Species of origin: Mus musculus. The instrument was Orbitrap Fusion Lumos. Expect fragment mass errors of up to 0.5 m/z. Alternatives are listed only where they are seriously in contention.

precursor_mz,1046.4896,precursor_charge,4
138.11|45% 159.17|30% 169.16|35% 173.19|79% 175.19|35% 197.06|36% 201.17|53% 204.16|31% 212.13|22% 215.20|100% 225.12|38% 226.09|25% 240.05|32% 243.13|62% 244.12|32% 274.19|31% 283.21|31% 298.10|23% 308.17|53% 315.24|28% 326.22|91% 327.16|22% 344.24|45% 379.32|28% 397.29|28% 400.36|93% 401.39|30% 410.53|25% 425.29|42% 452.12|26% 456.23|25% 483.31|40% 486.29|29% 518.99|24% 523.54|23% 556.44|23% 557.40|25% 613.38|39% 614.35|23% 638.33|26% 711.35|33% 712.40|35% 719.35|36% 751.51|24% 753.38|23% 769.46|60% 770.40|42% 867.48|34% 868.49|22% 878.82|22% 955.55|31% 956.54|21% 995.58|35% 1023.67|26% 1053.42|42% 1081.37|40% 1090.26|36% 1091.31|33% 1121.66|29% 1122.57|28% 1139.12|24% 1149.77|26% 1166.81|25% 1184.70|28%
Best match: no reliable match
Neutral mass: 4181.929 Da